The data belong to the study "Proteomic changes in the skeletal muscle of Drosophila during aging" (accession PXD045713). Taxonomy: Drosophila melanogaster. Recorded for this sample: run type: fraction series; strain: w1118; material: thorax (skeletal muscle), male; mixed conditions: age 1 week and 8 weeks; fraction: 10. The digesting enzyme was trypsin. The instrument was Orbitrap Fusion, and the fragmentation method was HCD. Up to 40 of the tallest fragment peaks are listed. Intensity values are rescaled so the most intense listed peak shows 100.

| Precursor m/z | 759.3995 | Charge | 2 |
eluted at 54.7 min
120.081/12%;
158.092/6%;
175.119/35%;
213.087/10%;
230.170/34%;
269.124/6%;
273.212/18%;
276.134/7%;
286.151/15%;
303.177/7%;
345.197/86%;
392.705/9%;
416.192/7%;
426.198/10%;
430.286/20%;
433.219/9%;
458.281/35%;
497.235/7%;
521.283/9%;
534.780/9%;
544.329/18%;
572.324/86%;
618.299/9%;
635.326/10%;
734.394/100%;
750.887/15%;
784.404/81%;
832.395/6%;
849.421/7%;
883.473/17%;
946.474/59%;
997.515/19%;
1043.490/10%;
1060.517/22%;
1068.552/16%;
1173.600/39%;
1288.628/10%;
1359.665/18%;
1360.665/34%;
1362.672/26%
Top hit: [+229.1629]-DLNPDVNAFQR, 0.99
Mods: a TMT 6/10/11-plex tag on the N-terminus; Monoisotopic mass: 1516.7837 Da; Intensity explained: 86%; Precursor neutral mass: 1516.784 Da
Peaks accounted for: 734.394 y6, 572.324 b3, 345.197 b1, 784.404 b5, 946.474 y8, 1173.600 y10, 175.119 y1, 458.281 b2, 230.170 tag ion, 1060.517 y9, 430.286 a2, 997.515 b7, 544.329 a3, 883.473 b6, 1068.552 b8, 750.887 precursor-NH3^2, 286.151 y2-NH3, 120.081 Imm-F, 213.087 int PD, 635.326 y5, 1043.490 y9-NH3, 426.198 int NPDV, 618.299 y5-NH3, 433.219 y3-NH3, 521.283 y4, 497.235 int PDVNA, 849.421 y7, 276.134 int FQ, 303.177 y2, 832.395 y7-NH3, 158.092 y1-NH3